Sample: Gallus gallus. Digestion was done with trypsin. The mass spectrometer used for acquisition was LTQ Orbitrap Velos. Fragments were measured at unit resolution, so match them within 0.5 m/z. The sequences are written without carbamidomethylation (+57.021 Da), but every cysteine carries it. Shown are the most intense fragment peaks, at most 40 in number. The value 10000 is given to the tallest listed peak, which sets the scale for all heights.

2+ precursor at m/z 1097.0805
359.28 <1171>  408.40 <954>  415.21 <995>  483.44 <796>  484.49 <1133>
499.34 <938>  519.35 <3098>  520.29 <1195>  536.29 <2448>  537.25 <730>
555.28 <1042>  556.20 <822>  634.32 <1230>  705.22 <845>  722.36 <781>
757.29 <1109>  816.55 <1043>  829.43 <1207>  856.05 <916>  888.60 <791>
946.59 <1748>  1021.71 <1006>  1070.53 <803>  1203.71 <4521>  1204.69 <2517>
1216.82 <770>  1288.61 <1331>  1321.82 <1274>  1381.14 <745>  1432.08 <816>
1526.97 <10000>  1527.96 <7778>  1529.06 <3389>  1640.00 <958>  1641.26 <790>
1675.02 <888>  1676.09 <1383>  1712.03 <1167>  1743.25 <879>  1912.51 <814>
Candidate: TFSFAIPLIEKLQADSQER
Estimated confidence: 90%
Other possibilities: n/a
Chemical formula: C99H157N25O31 | Calculated monoisotopic mass: 2192.1477 Da | Error: -0.6 ppm | Bond coverage: 8 of 18 | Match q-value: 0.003 | Taxon: Gallus gallus
What each peak is:
y3-17: 415.21
b4: 483.44
y4: 519.35
y4 M+1: 520.29
b5-18: 536.29
b5-18 M+1: 537.25
y5: 634.32
y6: 705.22
y15^2: 856.05
y8: 946.59
y10: 1203.71
y10 M+1: 1204.69
y13: 1526.97
y13 M+1: 1527.96
y14: 1640.00
b15: 1675.02